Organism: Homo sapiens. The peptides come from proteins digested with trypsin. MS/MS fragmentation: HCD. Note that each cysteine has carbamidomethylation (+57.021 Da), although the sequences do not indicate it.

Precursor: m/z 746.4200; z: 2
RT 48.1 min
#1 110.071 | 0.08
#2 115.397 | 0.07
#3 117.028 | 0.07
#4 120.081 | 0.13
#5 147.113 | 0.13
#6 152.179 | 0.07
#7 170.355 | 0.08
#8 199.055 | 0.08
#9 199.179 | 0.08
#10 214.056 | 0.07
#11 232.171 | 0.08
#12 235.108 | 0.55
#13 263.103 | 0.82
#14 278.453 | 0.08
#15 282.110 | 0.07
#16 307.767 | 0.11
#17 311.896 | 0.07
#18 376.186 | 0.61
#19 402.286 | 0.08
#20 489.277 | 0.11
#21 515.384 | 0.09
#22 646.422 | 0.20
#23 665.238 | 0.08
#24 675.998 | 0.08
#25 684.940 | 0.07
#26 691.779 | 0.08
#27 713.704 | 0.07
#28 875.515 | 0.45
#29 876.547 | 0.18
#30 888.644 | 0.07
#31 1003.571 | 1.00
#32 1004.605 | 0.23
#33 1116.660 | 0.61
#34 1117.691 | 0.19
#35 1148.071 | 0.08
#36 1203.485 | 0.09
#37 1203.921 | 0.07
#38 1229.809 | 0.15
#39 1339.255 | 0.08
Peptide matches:
#1 DFLLQQTMLRVK - almost certain
Formula: C67H114N18O18S
Monoisotopic mass: 1490.8279 Da
Precursor mass error: -1.7 ppm
Matched intensity: 61%
Residues whose order the peaks leave open: D1-F2, Q6-L9, R10-V11
Fragment assignments: 120.081 immonium F, 147.113 y1+, 235.108 a2+, 263.103 b2+, 376.186 b3+, 402.286 y3+, 489.277 b4+, 875.515 y7+, 1003.571 y8+, 1116.660 y9+